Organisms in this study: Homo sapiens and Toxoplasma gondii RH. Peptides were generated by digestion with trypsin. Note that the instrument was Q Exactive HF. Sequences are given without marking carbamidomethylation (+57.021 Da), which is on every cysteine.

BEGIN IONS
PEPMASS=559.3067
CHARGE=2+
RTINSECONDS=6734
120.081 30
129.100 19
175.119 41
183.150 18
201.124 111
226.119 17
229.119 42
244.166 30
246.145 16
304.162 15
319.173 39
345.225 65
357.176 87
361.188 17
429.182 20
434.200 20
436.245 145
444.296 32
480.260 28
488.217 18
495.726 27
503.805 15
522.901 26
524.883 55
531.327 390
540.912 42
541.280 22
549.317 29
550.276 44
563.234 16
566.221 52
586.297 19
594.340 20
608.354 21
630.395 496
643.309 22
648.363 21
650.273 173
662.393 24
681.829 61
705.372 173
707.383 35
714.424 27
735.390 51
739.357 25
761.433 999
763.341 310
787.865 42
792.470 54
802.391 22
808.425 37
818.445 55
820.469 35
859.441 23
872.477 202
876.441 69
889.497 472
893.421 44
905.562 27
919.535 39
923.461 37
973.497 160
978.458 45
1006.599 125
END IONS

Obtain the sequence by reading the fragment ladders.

Taking the precursor at m/z 559.3067 with its charge of 2+, we get a neutral mass of 1116.599 Da.

y ladder as read from the C-terminus, with water plus a proton (19.018) as the base:
y1 175.119: +156.101 = R
y3 345.225: +170.106 = tentatively A + V, or G + L/I, order unknown
y4 444.296: +99.071 = V
y5 531.327: +87.031 = S
y6 630.395: +99.068 = V
y7 761.433: +131.038 = M
y8 889.497: +128.064 = Q
From the end of the y ladder to the whole peptide (MH+): 228.11 = tentatively D + L/I, or E + V, or M + P, order unknown

From the N-terminus, the b series, with one proton (1.007) as its origin:
b2 229.119: +228.112 = tentatively D + L/I, or E + V, or M + P, order unknown
b3 357.176: +128.057 = Q
b4 488.217: +131.041 = M

That gives [228.112]QMVSV[170.106]R; these steps do not settle the rest.

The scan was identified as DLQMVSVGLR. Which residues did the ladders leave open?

228.112: DL, 228.111 by calculation
170.106: GL, 170.106 by calculation
Peptide mass: 1116.596 Da (calculated).

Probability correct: 99%
Peak annotations: 175.12 = y1; 201.12 = a2; 229.12 = b2; 345.23 = y3; 357.18 = b3; 436.25 = y8-H2O++; 444.30 = y4; 488.22 = b4; 531.33 = y5; 630.40 = y6; 761.43 = y7; 872.48 = y8-NH3; 889.50 = y8
Looks chimeric with: FKGFPQPILSEDGSR (3+, m/z 559.96): 319.17 = y3; 434.20 = y4; 480.26 = b4; 650.27 = y6; 705.37 = b6; 876.44 = y8; 973.50 = y9